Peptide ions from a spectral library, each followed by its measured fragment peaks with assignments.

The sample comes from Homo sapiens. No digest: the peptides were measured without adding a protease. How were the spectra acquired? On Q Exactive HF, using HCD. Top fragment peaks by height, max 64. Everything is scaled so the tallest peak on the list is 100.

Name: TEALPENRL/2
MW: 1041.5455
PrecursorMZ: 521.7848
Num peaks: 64
74.025 9
74.061 6 a1
84.046 5 imm(E-H2O)
84.082 13
86.098 100 imm(L/I)
88.041 5
101.072 5
102.056 8 imm(E)
110.073 16
120.082 6
129.103 20
132.103 10 y1
140.072 5
141.067 5
141.103 4
149.028 5
155.119 10
159.078 9
166.055 80
168.067 5
173.094 13
183.114 17
185.094 5
187.073 6
199.109 10
199.182 16
200.141 90
201.089 15
203.104 39 a2
213.118 8
215.141 12
227.105 8
228.136 14
231.099 70 b2
235.121 4
240.136 4
267.111 14
279.139 25
284.127 4 b3-H2O
299.064 8
301.061 9
302.137 67 b3
314.677 12 y5²⁺
349.188 10
399.214 4
402.249 11 y3
407.728 48
428.254 8
453.176 7
490.743 4
515.262 10
532.254 4
552.243 6
588.351 19
611.322 6 y5-NH3
628.346 83 y5
649.263 4
667.273 31
717.394 11
738.345 6
741.430 9 y6
766.343 19
812.469 28 y7
814.448 51
Confidence: very strong

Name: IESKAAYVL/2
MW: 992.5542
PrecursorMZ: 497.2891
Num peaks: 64
70.066 14
72.082 64 imm(V)
74.061 2
84.046 3 imm(E-H2O)
84.082 14 imm(K-NH3)
86.098 100 imm(L/I)
98.061 2
102.056 3 imm(E)
110.073 8
115.088 2 int AA-CO
116.072 11
120.082 7
129.104 12
132.103 42 y1
136.077 15 imm(Y)
143.083 8 int AA
143.119 4
161.094 13
171.115 2
173.130 3
181.099 2
187.110 4
189.088 8
201.125 4
213.211 7
215.141 22 a2
216.135 4 int SK
219.136 5
229.121 4
231.173 8 y2
235.110 2 int AY
235.146 3 int YV-CO
243.136 13 b2
263.142 2 int YV
306.147 5 int AAY
350.150 2
358.212 2 int SKAA
368.209 5
382.207 3 b7²⁺
395.233 3
402.697 3
405.216 4 int AAYV
417.743 2
434.245 2 int KAAY
462.240 2
476.987 3
479.291 3
487.256 2
493.281 3
511.294 2 b5-H2O
521.277 8
533.314 2
548.292 2
592.353 3
600.340 4 b6
620.347 6
632.310 2
650.323 3
731.380 2
745.395 2 b7-H2O
751.442 4 y7
763.405 13 b7
804.387 3
862.470 4 b8
Confidence: very strong